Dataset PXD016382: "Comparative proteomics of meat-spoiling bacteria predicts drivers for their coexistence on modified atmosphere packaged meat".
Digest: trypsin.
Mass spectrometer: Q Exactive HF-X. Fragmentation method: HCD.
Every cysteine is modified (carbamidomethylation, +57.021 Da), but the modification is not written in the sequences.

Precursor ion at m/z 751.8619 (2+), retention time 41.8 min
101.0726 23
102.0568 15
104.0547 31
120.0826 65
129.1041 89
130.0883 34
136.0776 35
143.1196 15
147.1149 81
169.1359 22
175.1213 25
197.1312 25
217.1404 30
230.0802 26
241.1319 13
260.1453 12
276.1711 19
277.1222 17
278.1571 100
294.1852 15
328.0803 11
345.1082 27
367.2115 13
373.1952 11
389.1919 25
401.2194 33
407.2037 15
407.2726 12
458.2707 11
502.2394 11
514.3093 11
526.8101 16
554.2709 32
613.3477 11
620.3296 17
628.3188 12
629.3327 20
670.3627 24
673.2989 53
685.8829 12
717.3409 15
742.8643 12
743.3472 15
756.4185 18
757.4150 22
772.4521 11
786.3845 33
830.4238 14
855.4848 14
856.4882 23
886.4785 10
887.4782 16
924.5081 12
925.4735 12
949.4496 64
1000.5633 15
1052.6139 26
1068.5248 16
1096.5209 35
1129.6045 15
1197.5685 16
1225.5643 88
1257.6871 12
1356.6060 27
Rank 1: TREGNDLYFEMK [very high]
Mods: none; Molecular formula: C65H99N17O22S; Monoisotopic mass: 1501.6871 Da; Mass error: +14.7 ppm; Bonds covered: 6 of 11
Interpreted peaks: Imm-E 102.0568 | Imm-M 104.0547 | Imm-F 120.0826 | y1-H2O 129.1041 | y1-NH3 130.0883 | Imm-Y 136.0776 | y1 147.1149 | int(ND) 230.0802 | b2-NH3 241.1319 | y2-H2O 260.1453 | int(FE) 277.1222 | y2 278.1571 | y3-H2O 389.1919 | y3 407.2037 | y4 554.2709 | b6 673.2989 | y5 717.3409 | precursor-NH3^2+ 743.3472 | b7 786.3845 | y6 830.4238 | b8 949.4496 | a9 1068.5248 | b9 1096.5209 | a10 1197.5685 | b10 1225.5643 | b11 1356.6060